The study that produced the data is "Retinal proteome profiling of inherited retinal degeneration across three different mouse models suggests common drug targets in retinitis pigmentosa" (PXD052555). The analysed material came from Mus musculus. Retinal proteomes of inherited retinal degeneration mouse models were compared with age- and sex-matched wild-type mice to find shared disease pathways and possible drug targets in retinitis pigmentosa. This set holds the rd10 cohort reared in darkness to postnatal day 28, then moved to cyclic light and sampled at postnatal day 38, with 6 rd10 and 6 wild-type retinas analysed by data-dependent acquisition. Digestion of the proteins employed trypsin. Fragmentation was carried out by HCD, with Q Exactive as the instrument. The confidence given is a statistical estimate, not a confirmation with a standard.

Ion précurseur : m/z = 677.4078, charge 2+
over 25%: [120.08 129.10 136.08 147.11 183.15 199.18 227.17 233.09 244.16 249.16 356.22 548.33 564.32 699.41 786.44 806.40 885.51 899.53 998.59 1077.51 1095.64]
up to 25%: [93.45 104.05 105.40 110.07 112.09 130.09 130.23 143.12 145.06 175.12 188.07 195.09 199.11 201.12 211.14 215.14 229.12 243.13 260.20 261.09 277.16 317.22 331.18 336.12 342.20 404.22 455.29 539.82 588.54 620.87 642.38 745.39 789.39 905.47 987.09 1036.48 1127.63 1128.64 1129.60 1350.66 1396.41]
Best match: LLEVLSGERLPK
Est. probability: 0.55
Alternative assignments: LLEVISGERLPK (0.45)
Precursor neutral mass: 1352.801 Da
Explained peaks for the leading candidate:
- y1, 147.11
- y2, 244.16
- y6, 699.41
- y7, 786.44
- y8, 899.53
- y9, 998.59
- y10, 1127.63
- y10^2, 564.32
- y11^2, 620.87
- b2, 227.17
- b3, 356.22
- b4, 455.29
- y1-18, 129.10
- y1-17, 130.09
- a2, 199.18
- LEV internal, 342.20
- immonium R-17, 112.09
- y10 13C, 1128.64